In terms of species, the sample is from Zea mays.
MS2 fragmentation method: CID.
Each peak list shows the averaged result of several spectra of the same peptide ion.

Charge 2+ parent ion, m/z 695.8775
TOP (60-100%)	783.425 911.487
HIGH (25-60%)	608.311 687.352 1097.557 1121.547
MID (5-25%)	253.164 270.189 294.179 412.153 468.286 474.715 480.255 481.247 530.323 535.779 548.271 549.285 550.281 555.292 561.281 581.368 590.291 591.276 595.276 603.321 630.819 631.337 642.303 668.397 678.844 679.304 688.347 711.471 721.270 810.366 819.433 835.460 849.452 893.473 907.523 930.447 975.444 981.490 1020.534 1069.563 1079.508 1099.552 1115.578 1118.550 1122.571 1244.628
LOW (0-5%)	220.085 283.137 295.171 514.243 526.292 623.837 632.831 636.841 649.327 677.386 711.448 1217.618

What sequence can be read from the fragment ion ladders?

Precursor neutral mass is 1389.740 Da (m/z 695.8775, charge state 2+).

Reading the y ions from the C-terminus, with water plus a proton (19.018) as the start:
y2 294.179: +275.161 = possibly F + K
y3 480.255: +186.076 = W
y4 608.311: +128.056 = Q
y6 810.366: +202.055 = possibly D + S
y(n) 1121.547: +311.181 = unidentified residues
Final y -> MH+: 269.20 = possibly L/I + R

With a proton (1.007) as the starting point, the b ladder from the N-terminus reads:
b2 270.189: +269.182 = possibly L/I + R
b4 468.286: +198.097 = possibly P + T
b5 581.368: +113.082 = L/I
b6 668.397: +87.029 = S
b7 783.425: +115.028 = D
b8 911.487: +128.062 = Q
b9 1097.557: +186.070 = W
b10 1244.628: +147.071 = F
Mass difference, last b ion to MH+ minus H2O: 128.11 = K

These singly charged ions give only part of the sequence: <gap 269.182><gap 198.097>LSDQWFK. Each L may be isoleucine.

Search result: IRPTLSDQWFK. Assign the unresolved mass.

The gap of 269.182 is IR, calculated 269.185.
The gap of 198.097 is PT, calculated 198.100.
Calculated mass 1389.740 Da; observed 1389.740 Da.

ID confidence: 0.99
Fragment annotation: b2-NH3 (253.164), b2 (270.189), y2 (294.179), b4 (468.286), y3 (480.255), internal PTLSD (514.243), b9(2+) (549.285), y9(2+) (561.281), b5 (581.368), y4-H2O (590.291), y4 (608.311), y10-NH3(2+) (630.819), internal PTLSDQ (642.303), b6 (668.397), precursor-NH3(2+) (687.352), b7 (783.425), y6 (810.366), b8-H2O (893.473), b8 (911.487), a9 (1069.563), b9 (1097.557), y9 (1121.547), b10 (1244.628)